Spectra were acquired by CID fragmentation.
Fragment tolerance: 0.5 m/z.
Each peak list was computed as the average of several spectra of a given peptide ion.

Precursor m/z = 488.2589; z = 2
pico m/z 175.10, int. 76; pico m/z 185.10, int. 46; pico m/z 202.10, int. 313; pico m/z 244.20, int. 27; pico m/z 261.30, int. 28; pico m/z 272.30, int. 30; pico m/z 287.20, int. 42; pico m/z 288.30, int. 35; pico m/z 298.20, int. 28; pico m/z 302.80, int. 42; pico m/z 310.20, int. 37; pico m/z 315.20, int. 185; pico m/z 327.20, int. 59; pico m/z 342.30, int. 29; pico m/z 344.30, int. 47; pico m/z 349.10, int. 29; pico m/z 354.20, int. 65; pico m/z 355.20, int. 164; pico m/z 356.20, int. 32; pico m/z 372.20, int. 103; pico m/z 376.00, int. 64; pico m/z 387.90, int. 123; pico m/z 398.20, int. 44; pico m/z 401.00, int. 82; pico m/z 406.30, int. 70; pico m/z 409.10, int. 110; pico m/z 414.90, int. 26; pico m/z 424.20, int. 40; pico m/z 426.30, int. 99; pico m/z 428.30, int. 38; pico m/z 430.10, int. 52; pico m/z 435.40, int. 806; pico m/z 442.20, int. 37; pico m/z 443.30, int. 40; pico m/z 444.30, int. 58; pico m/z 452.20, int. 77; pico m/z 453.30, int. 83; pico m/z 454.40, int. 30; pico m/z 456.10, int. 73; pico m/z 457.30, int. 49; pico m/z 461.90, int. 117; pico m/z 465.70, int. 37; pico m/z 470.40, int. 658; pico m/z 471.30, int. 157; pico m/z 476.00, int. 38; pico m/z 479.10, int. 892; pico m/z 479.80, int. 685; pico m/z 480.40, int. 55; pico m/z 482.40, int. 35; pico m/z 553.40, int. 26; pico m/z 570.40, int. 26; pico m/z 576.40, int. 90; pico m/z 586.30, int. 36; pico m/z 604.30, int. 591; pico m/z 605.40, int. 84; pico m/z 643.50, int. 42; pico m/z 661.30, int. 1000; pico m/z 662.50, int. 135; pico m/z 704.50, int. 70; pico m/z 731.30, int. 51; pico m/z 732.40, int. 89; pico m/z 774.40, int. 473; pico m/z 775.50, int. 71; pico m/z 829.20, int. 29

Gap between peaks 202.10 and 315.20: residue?
The step is 113.10; leucine or isoleucine (L/I) has residue mass 113.08 and matches it.

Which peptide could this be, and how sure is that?
SNLGPTGTTK
Probability correct: 99%
Next best: -

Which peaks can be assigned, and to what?
mz,ion
406.30,y4
604.30,y6
661.30,y7
774.40,y8
387.90,y8++
202.10,b2
315.20,b3
372.20,b4
570.40,b6
586.30,y6-H2O
185.10,b2-NH3
298.20,b3-NH3
354.20,b4-H2O
355.20,b4-NH3
452.20,b5-NH3
287.20,a3
479.10,precursor-H2O++
356.20,b4-NH3 13C
605.40,y6 13C
775.50,y8 13C

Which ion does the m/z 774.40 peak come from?
Identity of m/z 774.40: y8 - the last 8 residues (LGPTGTTK), charge 1+.

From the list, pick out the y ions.
y4, y6, y7 and y8.

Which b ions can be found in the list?
b2, b3, b4 and b6.

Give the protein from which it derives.
T-complex protein 1 subunit zeta (cct6, O94515), residues 34 to 43.